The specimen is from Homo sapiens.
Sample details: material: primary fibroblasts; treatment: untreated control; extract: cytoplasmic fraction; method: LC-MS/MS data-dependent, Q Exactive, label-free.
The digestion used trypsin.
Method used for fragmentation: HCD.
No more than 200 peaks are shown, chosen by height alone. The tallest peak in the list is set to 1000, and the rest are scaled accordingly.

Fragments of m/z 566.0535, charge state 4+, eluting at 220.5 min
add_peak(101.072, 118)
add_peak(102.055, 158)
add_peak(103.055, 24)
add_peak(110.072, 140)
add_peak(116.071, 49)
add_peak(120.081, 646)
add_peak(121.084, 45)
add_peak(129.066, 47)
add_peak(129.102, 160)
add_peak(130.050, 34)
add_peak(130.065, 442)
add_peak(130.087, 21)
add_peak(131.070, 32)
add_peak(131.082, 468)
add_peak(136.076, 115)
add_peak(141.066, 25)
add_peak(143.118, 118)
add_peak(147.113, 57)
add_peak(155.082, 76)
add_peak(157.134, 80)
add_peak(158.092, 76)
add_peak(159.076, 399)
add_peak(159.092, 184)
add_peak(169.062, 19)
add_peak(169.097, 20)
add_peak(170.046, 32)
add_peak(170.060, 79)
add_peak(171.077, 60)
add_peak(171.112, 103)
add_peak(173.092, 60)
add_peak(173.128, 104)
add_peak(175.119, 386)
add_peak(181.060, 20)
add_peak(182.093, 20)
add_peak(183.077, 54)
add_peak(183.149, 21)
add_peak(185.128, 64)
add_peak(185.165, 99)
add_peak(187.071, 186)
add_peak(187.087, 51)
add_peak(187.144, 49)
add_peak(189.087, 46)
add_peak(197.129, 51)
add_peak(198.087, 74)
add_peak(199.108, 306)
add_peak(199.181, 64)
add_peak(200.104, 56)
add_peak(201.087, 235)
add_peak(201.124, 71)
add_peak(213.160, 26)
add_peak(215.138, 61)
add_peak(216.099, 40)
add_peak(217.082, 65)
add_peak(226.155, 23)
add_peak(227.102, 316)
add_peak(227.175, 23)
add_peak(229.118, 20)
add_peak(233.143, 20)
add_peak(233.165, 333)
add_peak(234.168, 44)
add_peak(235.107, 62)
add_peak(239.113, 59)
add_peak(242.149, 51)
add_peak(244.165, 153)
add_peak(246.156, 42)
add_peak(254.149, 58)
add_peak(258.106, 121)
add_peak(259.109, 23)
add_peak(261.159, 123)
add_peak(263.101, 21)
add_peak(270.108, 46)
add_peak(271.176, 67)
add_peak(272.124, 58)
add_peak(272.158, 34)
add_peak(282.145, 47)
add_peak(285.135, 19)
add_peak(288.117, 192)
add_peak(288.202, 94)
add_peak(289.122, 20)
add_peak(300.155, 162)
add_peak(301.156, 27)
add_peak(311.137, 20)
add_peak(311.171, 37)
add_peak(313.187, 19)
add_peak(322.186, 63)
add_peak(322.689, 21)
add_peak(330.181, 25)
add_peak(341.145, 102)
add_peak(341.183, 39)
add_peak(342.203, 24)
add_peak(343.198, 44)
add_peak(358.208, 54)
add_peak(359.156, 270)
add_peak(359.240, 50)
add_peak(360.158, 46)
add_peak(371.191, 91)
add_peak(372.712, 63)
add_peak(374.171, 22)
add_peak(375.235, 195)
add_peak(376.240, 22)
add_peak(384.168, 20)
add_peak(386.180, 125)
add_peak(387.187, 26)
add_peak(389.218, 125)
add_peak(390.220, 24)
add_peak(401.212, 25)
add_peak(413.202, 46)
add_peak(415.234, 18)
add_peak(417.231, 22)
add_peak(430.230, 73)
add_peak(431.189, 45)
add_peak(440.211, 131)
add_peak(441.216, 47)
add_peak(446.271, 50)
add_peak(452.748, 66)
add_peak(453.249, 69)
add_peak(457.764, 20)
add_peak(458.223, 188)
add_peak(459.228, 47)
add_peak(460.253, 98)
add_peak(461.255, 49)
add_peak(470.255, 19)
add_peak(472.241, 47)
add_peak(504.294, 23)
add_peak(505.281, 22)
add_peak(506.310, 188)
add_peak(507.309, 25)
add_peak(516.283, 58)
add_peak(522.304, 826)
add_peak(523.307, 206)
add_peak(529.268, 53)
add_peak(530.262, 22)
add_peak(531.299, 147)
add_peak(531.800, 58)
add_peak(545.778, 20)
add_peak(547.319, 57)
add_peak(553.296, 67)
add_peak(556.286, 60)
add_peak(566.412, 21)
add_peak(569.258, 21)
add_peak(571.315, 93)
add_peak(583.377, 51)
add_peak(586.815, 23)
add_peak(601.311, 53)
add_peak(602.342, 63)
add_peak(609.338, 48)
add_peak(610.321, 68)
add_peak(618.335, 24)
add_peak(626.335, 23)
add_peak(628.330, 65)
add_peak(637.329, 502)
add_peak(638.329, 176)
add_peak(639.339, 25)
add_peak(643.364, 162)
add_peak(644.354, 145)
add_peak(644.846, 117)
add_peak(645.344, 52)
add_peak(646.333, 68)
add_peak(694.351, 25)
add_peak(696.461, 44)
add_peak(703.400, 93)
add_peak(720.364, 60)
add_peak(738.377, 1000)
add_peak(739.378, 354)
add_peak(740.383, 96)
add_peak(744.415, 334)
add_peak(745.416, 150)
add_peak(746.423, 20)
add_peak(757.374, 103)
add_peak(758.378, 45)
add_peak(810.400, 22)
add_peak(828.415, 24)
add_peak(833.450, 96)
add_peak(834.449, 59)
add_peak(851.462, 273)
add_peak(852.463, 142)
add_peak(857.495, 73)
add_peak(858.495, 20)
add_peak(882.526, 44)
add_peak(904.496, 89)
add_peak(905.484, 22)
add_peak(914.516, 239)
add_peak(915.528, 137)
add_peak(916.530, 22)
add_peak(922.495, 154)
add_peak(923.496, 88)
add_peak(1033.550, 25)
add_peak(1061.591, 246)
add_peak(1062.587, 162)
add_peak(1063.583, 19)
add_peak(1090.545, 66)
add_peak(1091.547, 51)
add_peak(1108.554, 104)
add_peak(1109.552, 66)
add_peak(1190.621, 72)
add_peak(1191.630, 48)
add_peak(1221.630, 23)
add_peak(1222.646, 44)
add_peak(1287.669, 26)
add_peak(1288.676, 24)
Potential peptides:
1. FIQAWQSLPEFGITHFIAR	almost certain, 98%
Mods: none
Error: +2.5 ppm
Share of listed intensity explained: 30%
Bonds covered: 15 of 18
Protein: Fermitin family homolog 2 (FERMT2, Q96AC1)
Location: 558-576
Precursor neutral mass: 2260.185 Da
Order not shown by the fragments: F1-I2, Q6-L8
Fragment assignments:
| m/z | ion |
|---|---|
| 101.072 | Q immonium |
| 102.055 | E immonium |
| 110.072 | H immonium |
| 120.081 | F immonium |
| 121.084 | F immonium iso1 |
| 158.092 | y_1-17 |
| 159.092 | W immonium |
| 175.119 | y_1 |
| 233.165 | a_2 |
| 234.168 | a_2 iso1 |
| 246.156 | y_2 |
| 254.149 | int(GIT-18) |
| 261.159 | b_2 |
| 272.158 | int(GIT) |
| 313.187 | int(IQA) |
| 322.186 | y_5(2+) |
| 322.689 | y_5(2+) iso1 |
| 359.240 | y_3 |
| 372.712 | y_6(2+) |
| 374.171 | int(PEF) |
| 386.180 | int(QAW) |
| 389.218 | b_3 |
| 390.220 | b_3 iso1 |
| 431.189 | int(PEFG) |
| 457.764 | y_8(2+) |
| 460.253 | b_4 |
| 461.255 | b_4 iso1 |
| 506.310 | y_4 |
| 507.309 | y_4 iso1 |
| 531.299 | y_9(2+) |
| 531.800 | y_9(2+) iso1 |
| 586.815 | y_10-18(2+) |
| 601.311 | y_15(3+) |
| 618.335 | a_5 |
| 626.335 | y_5-17 |
| 628.330 | b_5-18 |
| 643.364 | y_5 |
| 644.354 | y_11(2+) |
| 646.333 | b_5 |
| 744.415 | y_6 |
| 745.416 | y_6 iso1 |
| 746.423 | y_6 iso2 |
| 757.374 | b_6-17 |
| 758.378 | b_6-17 iso1 |
| 857.495 | y_7 |
| 858.495 | y_7 iso1 |
| 914.516 | y_8 |
| 915.528 | y_8 iso1 |
| 916.530 | y_8 iso2 |
| 1061.591 | y_9 |
| 1062.587 | y_9 iso1 |
| 1063.583 | y_9 iso2 |
| 1190.621 | y_10 |
| 1191.630 | y_10 iso1 |
| 1287.669 | y_11 |
| 1288.676 | y_11 iso1 |